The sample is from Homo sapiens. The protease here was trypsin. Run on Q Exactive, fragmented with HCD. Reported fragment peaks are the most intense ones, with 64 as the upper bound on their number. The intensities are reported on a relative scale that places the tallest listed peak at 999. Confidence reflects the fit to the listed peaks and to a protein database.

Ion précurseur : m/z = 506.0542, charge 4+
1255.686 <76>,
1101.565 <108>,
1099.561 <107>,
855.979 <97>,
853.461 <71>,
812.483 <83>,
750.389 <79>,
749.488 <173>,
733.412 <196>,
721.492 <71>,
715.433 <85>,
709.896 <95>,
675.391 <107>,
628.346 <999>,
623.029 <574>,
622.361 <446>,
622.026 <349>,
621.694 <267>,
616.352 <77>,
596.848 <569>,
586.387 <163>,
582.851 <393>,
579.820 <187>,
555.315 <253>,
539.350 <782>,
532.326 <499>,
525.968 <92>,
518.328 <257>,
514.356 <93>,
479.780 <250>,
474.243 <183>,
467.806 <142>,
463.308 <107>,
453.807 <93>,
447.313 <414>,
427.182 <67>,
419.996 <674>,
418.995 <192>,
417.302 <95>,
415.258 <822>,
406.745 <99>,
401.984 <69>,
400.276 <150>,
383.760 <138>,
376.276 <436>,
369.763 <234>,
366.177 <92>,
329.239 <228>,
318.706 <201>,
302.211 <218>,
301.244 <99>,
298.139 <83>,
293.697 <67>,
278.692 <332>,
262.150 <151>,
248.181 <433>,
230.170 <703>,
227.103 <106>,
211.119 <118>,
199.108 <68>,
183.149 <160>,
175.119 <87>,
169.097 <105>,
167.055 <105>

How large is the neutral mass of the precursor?
With 1.00728 as the proton mass, (m/z − 1.00728) × 4 = 2020.188 Da.

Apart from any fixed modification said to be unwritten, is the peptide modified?
Yes, it has a TMT 6/10/11-plex tag on the N-terminus and a TMT 6/10/11-plex tag on K14.

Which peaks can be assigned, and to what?
376.276 y1 +K[+229.1629]; 447.313 y2 +A; 302.211 y3++ +R; 415.258 y5++ +PE; 479.780 y6++ +E; 579.820 y8++ +AE; 1255.686 y9 +P; 628.346 y9++; 733.412 y11++ +PL; 329.239 b1 +[+229.1629]-V; 400.276 b2 +A; 278.692 b3++ +R; 383.760 b5++ +PL; 467.806 b7++ +PA; 532.326 b8++ +E; 596.848 b9++ +E; 709.896 b11++ +PE; 586.387 y3-NH3; 293.697 y3-NH3++; 715.433 y4-NH3; 812.483 y5-NH3; 406.745 y5-NH3++; 539.350 b3-NH3; 318.706 b4-NH3++; 749.488 b5-NH3; 301.244 a1; 169.097 internal PA; 199.108 internal EP-CO; 227.103 internal EP; 298.139 internal PAE; 427.182 internal PAEE; 230.170 tag ion

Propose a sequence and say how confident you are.
[+229.1629]-VARPLPAEEPERAK[+229.1629] - confident, 99%

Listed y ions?
y1, y2, y3, y5, y6, y8, y9 and y11.

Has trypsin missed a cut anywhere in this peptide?
1 missed, following R12.

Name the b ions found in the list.
b1, b2, b3, b5, b7, b8, b9 and b11.